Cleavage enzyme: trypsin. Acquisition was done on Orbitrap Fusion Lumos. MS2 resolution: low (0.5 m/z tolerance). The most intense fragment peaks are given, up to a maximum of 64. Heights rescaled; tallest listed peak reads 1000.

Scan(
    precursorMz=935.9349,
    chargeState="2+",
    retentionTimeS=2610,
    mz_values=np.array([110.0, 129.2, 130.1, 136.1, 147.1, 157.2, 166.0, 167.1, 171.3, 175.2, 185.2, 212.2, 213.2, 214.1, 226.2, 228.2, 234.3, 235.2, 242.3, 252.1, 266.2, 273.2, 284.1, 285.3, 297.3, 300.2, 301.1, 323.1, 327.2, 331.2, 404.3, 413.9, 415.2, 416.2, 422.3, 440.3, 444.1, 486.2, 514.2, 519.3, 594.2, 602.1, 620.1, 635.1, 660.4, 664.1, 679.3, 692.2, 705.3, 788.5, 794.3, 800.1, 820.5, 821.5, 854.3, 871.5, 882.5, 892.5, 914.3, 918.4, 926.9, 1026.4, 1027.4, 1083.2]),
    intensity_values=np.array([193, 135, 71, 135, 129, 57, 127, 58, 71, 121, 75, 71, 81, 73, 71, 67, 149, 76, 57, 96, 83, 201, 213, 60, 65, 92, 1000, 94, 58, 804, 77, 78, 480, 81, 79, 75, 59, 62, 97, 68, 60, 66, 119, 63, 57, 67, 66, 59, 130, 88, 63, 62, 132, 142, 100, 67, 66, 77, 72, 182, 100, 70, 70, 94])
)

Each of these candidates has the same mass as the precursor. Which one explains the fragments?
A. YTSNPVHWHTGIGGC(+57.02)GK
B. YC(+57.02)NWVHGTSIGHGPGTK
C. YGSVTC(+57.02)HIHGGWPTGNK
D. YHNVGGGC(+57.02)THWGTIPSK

YHNVGGGC(+57.02)THWGTIPSK, listed as D.

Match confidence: almost certain
Fragment ions: y1 at 147.1, y2 at 234.3, y3 at 331.2, y4 at 444.1, y7 at 788.5, y13++ at 679.3, b2 at 301.1, b3 at 415.2, b4 at 514.2, y1-H2O at 129.2, b2-NH3 at 284.1, a2 at 273.2, a4 at 486.2, a9 at 918.4, precursor-H2O++ at 926.9, H immonium at 110.0, b3 iso1 at 416.2